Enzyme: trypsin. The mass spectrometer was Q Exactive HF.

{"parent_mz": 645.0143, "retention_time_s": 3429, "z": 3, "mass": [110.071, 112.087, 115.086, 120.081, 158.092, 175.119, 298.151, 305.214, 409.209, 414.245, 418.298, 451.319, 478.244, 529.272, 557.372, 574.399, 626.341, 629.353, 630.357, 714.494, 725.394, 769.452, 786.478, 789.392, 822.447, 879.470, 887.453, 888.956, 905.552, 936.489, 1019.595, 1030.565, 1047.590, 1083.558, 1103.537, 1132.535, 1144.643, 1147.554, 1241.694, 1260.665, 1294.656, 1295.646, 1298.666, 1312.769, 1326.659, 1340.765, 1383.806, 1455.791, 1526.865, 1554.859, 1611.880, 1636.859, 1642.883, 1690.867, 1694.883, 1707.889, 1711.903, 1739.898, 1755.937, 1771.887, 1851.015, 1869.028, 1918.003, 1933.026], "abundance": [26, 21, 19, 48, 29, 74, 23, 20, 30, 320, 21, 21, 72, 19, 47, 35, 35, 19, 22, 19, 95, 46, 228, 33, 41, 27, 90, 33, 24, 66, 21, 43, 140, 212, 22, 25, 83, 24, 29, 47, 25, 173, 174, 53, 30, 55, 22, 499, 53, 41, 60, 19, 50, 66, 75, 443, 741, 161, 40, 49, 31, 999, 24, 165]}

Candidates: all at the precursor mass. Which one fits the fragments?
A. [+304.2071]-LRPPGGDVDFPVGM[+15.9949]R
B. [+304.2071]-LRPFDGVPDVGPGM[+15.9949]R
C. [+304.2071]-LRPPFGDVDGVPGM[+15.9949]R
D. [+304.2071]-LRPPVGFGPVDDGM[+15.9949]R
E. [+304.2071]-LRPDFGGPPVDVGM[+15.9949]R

[+304.2071]-LRPDFGGPPVDVGM[+15.9949]R, labeled E.

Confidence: 0.99
Fragment assignments:
175.12 → y1
478.24 → y4
789.39 → y7
1147.55 → y11
418.30 → b1
574.40 → b2
786.48 → b4
1047.59 → b7
1144.64 → b8
1241.69 → b9
1340.77 → b10
1455.79 → b11
1554.86 → b12
1611.88 → b13
158.09 → y1-NH3
414.25 → y4-CH4SO
529.27 → y5-CH4SO
725.39 → y7-CH4SO
822.45 → y8-CH4SO
879.47 → y9-CH4SO
936.49 → y10-CH4SO
1083.56 → y11-CH4SO
557.37 → b2-NH3
769.45 → b4-NH3
1030.57 → b7-NH3
1019.60 → a7
1312.77 → a10
1526.87 → a12
1933.03 → precursor
409.21 → internal PPVD
112.09 → immonium R-NH3
120.08 → immonium F
305.21 → whole tag